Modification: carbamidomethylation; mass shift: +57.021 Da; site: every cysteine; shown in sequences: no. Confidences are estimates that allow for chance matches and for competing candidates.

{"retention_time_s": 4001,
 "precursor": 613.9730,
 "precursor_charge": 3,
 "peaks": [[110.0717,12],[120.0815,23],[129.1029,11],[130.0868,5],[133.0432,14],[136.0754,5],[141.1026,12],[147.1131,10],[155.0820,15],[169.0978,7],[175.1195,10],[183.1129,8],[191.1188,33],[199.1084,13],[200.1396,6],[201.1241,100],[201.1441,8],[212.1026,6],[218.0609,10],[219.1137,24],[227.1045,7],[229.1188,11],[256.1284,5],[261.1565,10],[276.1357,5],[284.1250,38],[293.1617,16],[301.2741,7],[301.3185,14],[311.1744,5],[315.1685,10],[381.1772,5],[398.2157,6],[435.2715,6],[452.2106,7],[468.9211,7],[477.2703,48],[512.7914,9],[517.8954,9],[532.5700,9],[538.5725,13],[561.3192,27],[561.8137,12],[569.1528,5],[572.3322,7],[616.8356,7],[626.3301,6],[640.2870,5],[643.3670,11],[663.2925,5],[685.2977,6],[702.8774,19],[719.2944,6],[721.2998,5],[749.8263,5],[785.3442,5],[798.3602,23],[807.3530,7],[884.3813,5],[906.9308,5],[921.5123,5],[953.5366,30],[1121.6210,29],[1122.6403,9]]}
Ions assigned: 175.1195: y1, 435.2715: y3, 572.3322: y4, 643.3670: y5, 953.5366: y8, 477.2703: y8 2+, 512.7914: y9 2+, 1121.6210: y10, 561.3192: y10 2+, 702.8774: y13 2+, 219.1137: b2, 276.1357: b3, 719.2944: b7, 616.8356: y11-H2O 2+, 191.1188: a2, 284.1250: int. PGE, 311.1744: int. PNV, 381.1772: int. PGEP, 110.0717: Imm-H, 120.0815: Imm-F, 133.0432: Imm-C(cam)
Assignment: AFGCPGEPAPNVAHFIR
Probability: 99%
Modified residues: only the fixed ones
Molecular formula: C83H122N24O22S
Theoretical neutral mass: 1838.8886 Da
Explained intensity: 45%
Protein's organism: Homo sapiens
Observed mass: 1838.897 Da

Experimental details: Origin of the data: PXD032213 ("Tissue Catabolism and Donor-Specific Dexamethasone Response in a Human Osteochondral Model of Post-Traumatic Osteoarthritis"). The biological material was derived from Homo sapiens. Experimental condition: material: articular cartilage; clinical group: normal (Collins grade 0-1); treatment: no treatment; time: 21 days culture; medium: low-glucose phenol red-free DMEM. The peptides come from proteins digested with trypsin. Note that the data were acquired on Q Exactive HF-X with HCD fragmentation.